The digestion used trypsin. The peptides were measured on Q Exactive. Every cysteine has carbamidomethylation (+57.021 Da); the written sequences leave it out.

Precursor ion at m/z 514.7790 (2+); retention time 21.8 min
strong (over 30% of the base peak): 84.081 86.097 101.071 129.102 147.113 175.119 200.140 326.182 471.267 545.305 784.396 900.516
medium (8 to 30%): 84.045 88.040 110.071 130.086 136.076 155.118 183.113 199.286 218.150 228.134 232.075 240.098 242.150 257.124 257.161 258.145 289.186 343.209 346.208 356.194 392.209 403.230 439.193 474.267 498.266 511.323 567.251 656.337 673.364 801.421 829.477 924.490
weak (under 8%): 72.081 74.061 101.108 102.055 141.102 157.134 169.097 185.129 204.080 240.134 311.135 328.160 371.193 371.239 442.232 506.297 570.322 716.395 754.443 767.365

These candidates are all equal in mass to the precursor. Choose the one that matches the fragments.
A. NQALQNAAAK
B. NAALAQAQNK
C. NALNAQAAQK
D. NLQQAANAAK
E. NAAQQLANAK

It's D: NLQQAANAAK. A count of matched b and y ions gives 4 for A, 2 for B, 3 for C, 10 for D and 4 for E.

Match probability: 99%
Annotated peaks: imm(K-NH3) at 84.081, a2 at 200.140, y1-H2O at 129.102, imm(L/I) at 86.097, y6 at 545.305, imm(Q) at 101.071, y1 at 147.113, y8-NH3 at 784.396, y7-NH3 at 656.337, imm(Q-NH3) at 84.045, y7 at 673.364, y5 at 474.267, y4 at 403.230, y1-NH3 at 130.086, y8 at 801.421, b2 at 228.134, y2 at 218.150, AAN internal at 257.124, b3 at 356.194, y3 at 289.186, QQA internal at 328.160, imm(K) at 101.108